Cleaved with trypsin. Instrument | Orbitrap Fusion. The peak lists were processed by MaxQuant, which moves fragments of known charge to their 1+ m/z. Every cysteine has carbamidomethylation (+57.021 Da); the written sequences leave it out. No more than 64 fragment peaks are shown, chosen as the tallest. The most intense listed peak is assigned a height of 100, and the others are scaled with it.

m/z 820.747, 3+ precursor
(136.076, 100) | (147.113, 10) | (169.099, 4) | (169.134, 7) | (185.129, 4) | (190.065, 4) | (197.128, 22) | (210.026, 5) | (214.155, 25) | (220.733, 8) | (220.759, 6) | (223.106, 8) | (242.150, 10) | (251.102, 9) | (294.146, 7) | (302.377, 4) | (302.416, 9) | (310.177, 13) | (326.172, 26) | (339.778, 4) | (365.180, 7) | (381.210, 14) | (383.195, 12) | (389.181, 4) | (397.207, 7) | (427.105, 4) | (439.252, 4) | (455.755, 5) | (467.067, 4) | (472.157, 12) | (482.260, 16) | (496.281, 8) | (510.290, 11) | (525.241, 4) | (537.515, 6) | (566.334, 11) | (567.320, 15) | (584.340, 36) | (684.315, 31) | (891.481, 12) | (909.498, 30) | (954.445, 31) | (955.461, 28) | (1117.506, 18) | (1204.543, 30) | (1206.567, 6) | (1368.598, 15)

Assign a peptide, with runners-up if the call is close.
1. QISALAPVEIAYSYGNVSDTAYK, probability 99%

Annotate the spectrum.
[(136.076, "Imm-Y"), (147.113, "y1"), (169.134, "int(PV-CO)"), (185.129, "int(AL)"), (197.128, "int(PV)"), (214.155, "a2"), (223.106, "int(YS-CO)"), (242.150, "b2"), (251.102, "int(YS)"), (310.177, "y2"), (326.172, "int(PVE)"), (381.210, "y3"), (383.195, "b4-NH3"), (397.207, "int(APVE)"), (439.252, "int(PVEI)"), (482.260, "y4"), (496.281, "b5-NH3"), (510.290, "int(PVEIA)"), (566.334, "b6-H2O"), (567.320, "b6-NH3"), (584.340, "b6"), (684.315, "y6"), (891.481, "b9-H2O"), (909.498, "b9"), (954.445, "y9"), (1117.506, "y10"), (1204.543, "y11")]